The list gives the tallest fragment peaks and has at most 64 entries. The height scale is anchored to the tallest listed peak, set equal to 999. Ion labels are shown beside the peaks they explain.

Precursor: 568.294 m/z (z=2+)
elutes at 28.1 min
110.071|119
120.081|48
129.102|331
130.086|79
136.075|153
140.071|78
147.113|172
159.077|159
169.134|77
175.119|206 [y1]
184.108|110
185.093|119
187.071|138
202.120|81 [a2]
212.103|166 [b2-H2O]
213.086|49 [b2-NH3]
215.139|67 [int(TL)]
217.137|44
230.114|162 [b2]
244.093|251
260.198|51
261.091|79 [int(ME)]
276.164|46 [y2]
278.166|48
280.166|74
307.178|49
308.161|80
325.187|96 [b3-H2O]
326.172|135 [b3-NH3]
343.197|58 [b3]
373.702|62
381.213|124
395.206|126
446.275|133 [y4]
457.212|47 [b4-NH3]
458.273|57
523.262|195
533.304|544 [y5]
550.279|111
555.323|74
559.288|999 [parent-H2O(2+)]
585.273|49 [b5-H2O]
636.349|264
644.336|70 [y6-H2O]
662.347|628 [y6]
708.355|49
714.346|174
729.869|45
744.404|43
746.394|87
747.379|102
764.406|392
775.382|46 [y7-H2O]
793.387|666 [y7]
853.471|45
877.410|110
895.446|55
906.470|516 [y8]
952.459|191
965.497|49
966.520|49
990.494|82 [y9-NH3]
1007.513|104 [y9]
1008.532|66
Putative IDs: {"QTLMESGITR": "99%"}
PTMs: none
Formula: C46H82N14O17S
Calculated monoisotopic mass: 1134.5703 Da
Matched intensity: 52%
Bond coverage: 8 of 9
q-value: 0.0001
Protein: Phosphoinositide 3-kinase regulatory subunit 4 (Pik3r4, Q8VD65)
Species: Mus musculus
Order not fixed by the main ion series: G7-I8

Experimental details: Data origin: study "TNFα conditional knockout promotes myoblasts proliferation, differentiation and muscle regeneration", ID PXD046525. Organism: Mus musculus. The sample: material: primary myoblasts; genotype: floxed control (Tnf flox); time: 2 days differentiation; extract: cytoplasmic protein fraction. Digestion: trypsin. MS/MS on Orbitrap Exploris 480, fragmentation by HCD.